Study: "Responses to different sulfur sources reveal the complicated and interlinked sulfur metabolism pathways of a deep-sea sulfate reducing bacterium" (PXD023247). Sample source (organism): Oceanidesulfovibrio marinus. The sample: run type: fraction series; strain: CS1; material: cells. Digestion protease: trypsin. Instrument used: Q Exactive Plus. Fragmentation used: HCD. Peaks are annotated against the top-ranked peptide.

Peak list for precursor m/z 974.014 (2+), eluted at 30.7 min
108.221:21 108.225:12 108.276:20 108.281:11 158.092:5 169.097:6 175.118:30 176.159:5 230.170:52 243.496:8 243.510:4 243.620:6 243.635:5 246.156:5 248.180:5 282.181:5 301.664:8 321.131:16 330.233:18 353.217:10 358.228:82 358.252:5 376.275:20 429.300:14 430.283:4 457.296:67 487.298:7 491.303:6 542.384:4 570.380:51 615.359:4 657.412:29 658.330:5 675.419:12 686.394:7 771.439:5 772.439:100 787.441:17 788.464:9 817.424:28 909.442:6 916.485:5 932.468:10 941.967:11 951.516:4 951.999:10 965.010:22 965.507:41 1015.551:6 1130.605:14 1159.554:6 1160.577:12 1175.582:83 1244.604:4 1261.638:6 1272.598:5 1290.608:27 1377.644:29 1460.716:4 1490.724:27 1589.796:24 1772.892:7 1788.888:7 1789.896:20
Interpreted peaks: 158.092: y1-NH3; 175.118: y1; 230.170: tag ion; 246.156: y2; 330.233: a1; 358.228: b1; 429.300: a2; 457.296: b2; 487.298: y4; 542.384: a3; 570.380: b3; 615.359: y5; 657.412: b4; 686.394: y6; 772.439: b5; 787.441: y7; 916.485: y8; 932.468: b6; 965.010: parent-H2O^2; 965.507: parent-H2O^2 M+1; 1015.551: y9; 1160.577: b8; 1175.582: y10; 1244.604: b9-NH3; 1261.638: b9; 1272.598: y11-H2O; 1290.608: y11; 1377.644: y12; 1460.716: b11; 1490.724: y13; 1589.796: y14; 1772.892: b14
Best hit: [TMT6plex]-QVLSN[Deamidated]C[Carbamidomethyl]VETAQQLAR [firm]
PTMs: a TMT 6/10/11-plex tag on the N-terminus, deamidation on N5 and carbamidomethylation on C6; Formula: C78[13C]4H140N23[15N]O28S; Monoisotopic mass: 1946.0094 Da; Bond coverage: 13 of 14; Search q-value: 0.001; Measured neutral mass: 1946.013 Da; Residues the ladder does not order: Q12-L13